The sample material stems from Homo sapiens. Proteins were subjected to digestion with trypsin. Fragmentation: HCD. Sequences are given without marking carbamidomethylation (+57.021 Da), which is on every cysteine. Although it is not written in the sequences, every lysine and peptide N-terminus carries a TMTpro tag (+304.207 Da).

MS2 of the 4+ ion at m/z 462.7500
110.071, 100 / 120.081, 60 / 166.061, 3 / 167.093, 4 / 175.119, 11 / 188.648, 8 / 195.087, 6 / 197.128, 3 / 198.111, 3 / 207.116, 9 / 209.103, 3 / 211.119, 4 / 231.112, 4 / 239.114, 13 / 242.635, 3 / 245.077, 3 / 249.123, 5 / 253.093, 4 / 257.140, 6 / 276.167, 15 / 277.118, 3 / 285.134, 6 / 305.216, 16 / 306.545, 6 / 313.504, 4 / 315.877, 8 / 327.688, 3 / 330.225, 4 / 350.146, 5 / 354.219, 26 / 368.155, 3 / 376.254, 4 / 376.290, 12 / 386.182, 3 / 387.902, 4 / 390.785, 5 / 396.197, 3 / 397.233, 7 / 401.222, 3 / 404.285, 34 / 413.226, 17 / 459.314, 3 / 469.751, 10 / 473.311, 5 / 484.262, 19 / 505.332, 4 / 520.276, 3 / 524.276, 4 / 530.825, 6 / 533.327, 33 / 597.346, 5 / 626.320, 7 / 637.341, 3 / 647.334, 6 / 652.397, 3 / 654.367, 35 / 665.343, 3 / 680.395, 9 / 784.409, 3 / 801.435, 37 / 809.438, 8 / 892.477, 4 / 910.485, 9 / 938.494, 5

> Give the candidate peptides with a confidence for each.
VEFETHFGIAHTR (prob. 99%)

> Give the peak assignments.
- y1, 175.119
- y2, 276.167
- y3, 413.226
- y3++, 207.116
- y4, 484.262
- y4++, 242.635
- y5, 597.346
- y6, 654.367
- y6++, 327.688
- y7, 801.435
- y7++, 401.222
- y8, 938.494
- y8++, 469.751
- y8+++, 313.504
- y9++, 520.276
- b1, 404.285
- b2, 533.327
- b3, 680.395
- b4, 809.438
- b5, 910.485
- b6++, 524.276
- b8++, 626.320
- y3-NH3, 396.197
- y3-H2O++, 198.111
- y6-NH3, 637.341
- y7-NH3, 784.409
- b5-H2O, 892.477
- a1, 376.290
- a2, 505.332
- a3, 652.397
- int(AH), 209.103
- int(TH-CO), 211.119
- int(TH), 239.114
- int(EF-CO), 249.123
- int(HF-CO), 257.140
- int(EF), 277.118
- int(HF), 285.134
- int(ETH-H2O), 350.146
- int(ETH), 368.155
- int(THF), 386.182
- imm. H, 110.071
- imm. F, 120.081
- whole tag, 305.216

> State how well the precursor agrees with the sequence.
The m/z calculates to 462.7485, so the error is +3.1 ppm.

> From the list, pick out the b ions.
b1, b2, b3, b4, b5, b6 and b8.

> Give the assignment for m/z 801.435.
The peak at m/z 801.435 is y7: the last 7 residues (FGIAHTR), charge 1+.